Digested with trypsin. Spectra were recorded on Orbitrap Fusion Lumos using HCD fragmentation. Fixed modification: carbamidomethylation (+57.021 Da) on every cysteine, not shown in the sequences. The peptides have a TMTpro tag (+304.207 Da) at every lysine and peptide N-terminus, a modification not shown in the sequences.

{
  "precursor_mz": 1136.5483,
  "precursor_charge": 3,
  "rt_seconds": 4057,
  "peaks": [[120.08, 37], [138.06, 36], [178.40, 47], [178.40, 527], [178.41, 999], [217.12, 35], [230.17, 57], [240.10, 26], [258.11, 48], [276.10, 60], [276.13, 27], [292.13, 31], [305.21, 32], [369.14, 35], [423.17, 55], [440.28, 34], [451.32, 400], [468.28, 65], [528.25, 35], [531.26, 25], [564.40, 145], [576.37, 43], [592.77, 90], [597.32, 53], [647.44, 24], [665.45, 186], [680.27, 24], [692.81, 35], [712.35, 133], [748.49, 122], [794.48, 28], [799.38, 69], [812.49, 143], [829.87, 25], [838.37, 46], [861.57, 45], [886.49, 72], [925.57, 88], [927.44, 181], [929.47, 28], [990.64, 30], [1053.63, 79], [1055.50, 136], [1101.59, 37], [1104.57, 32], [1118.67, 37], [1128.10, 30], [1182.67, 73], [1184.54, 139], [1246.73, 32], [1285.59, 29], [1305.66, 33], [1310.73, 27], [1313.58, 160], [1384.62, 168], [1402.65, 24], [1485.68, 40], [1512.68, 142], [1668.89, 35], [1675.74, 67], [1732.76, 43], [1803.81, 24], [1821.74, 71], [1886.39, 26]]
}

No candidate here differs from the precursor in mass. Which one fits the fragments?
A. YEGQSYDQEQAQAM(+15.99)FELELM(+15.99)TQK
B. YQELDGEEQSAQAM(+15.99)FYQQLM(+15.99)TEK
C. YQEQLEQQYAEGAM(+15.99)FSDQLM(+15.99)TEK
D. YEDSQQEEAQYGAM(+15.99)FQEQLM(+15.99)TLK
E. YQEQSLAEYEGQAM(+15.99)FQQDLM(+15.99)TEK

Result: D, YEDSQQEEAQYGAM(+15.99)FQEQLM(+15.99)TLK. Matches among the b and y ions: 4 for A, 3 for B, 2 for C, 21 for D and 2 for E.

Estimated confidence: confident
Interpreted peaks: 120.08 is imm F, 240.10 is int QE-H2O, 258.11 is int QE, 276.10 is int GAM(+15.99), 276.13 is int FQ, 292.13 is int QY, 305.21 is intact tag, 423.17 is int M(+15.99)FQ, 440.28 is a1, 451.32 is y1, 468.28 is b1, 564.40 is y2, 597.32 is b2, 647.44 is y3-H2O, 665.45 is y3, 712.35 is b3, 748.49 is y4-CH4SO, 794.48 is y4-H2O, 799.38 is b4, 812.49 is y4, 861.57 is y5-CH4SO, 925.57 is y5, 927.44 is b5, 1053.63 is y6, 1055.50 is b6, 1118.67 is y7-CH4SO, 1182.67 is y7, 1184.54 is b7, 1246.73 is y8-CH4SO, 1285.59 is a8, 1310.73 is y8, 1313.58 is b8, 1384.62 is b9, 1512.68 is b10, 1668.89 is y12-CH4SO, 1675.74 is b11, 1732.76 is b12, 1803.81 is b13